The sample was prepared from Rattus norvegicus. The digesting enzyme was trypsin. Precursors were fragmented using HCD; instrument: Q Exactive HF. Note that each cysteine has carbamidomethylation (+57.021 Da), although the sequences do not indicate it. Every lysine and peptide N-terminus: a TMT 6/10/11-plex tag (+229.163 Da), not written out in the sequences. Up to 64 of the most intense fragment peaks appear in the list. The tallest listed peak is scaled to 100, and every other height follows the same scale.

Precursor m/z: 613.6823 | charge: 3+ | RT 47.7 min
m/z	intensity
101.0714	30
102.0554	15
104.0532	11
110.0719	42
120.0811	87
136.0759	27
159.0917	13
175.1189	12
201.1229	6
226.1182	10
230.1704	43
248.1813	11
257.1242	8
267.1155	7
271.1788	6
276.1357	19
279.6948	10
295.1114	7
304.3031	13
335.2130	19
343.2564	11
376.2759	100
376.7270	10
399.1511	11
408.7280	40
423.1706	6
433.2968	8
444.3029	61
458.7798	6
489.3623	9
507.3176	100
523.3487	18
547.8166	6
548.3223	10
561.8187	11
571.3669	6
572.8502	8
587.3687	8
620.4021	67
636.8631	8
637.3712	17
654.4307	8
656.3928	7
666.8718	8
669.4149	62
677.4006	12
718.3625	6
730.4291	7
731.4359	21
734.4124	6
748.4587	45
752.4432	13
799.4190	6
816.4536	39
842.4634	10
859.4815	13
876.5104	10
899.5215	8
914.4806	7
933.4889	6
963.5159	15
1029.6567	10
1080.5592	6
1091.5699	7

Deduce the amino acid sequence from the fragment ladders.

The 3+ precursor at m/z 613.6823 corresponds to a neutral mass of 1838.025 Da.

y series, read from the C-terminus, starting from water plus a proton (19.018):
y1 376.2759: +357.2581 = K(+229.16)
y2 507.3176: +131.0417 = M
y3 620.4021: +113.0845 = L/I
y4 748.4587: +128.0566 = Q
y5 876.5104: +128.0517 = Q
Intact peptide (MH+) less the final y ion: 962.52 = a gap, left open

From the N-terminus, the b series, with one proton (1.007) as its origin:
b1 343.2564: +342.2491 = L/I with the terminal +229.16
b2 444.3029: +101.0465 = T
b4 669.4149: +225.1120 = a gap, perhaps P + Q
b5 816.4536: +147.0387 = M(+15.99)
b6 963.5159: +147.0623 = F
b7 1091.5699: +128.0540 = Q

What the steps support is LT[225.1120]M[Oxidation]FQQLMK; they leave the rest open. L stands for leucine or isoleucine, which have the same mass.

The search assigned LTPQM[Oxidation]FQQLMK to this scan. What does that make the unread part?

Gap 225.1120 -> PQ (225.111)
The whole peptide comes to 1838.020 Da, against 1838.025 measured.

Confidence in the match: near certain, 99%
Peak annotations:
| m/z | ion |
|---|---|
| 376.2759 | y1 |
| 507.3176 | y2 |
| 620.4021 | y3 |
| 748.4587 | y4 |
| 876.5104 | y5 |
| 343.2564 | b1 |
| 444.3029 | b2 |
| 669.4149 | b4 |
| 816.4536 | b5 |
| 963.5159 | b6 |
| 1091.5699 | b7 |
| 731.4359 | y4-NH3 |
| 859.4815 | y5-NH3 |
| 523.3487 | b3-H2O |
| 799.4190 | b5-NH3 |
| 899.5215 | b6-CH4SO |
| 226.1182 | internal-PQ |
| 257.1242 | internal-QQ |
| 267.1155 | internal-M[Oxidation]F-CO |
| 276.1357 | internal-FQ |
| 295.1114 | internal-M[Oxidation]F |
| 423.1706 | internal-QM[Oxidation]F |
| 101.0714 | imm(Q) |
| 104.0532 | imm(M) |
| 120.0811 | imm(F) |
| 230.1704 | intact tag |